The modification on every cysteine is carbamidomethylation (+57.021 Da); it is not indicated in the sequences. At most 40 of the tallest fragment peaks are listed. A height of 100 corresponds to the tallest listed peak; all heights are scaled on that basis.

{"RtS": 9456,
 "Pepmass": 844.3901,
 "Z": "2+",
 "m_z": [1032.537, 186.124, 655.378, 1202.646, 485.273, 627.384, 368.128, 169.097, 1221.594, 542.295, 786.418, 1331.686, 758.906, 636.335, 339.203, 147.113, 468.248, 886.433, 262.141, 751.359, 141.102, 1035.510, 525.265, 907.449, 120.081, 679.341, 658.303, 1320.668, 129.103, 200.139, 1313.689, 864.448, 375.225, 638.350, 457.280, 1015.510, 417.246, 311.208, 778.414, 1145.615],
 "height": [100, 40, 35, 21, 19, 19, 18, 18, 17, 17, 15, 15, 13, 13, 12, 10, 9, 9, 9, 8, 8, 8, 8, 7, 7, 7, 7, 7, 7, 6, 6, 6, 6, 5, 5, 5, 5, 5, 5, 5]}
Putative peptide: GYM[Oxidation]VWQEVFDNGVK, near certain
PTMs: oxidation on M3 | Calculated monoisotopic mass: 1686.7712 Da | Mass error: -3.3 ppm | Share of listed intensity explained: 18% | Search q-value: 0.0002 | Measured neutral mass: 1686.766 Da | Order not fixed by the main ion series: G1-M3, F9-D10, N11-V13
Annotated peaks: 120.081 = immonium F, 129.103 = y1-H2O, 147.113 = y1, 368.128 = b3, 417.246 = y4, 679.341 = y6, 778.414 = y7, 907.449 = y8, 1035.510 = y9, 1221.594 = y10, 1320.668 = y11

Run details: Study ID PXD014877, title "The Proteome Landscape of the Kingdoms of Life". Sample details: organism: Gallus gallus; fraction: high-pH fraction 7. The protease here was trypsin. Setup: Q Exactive, HCD.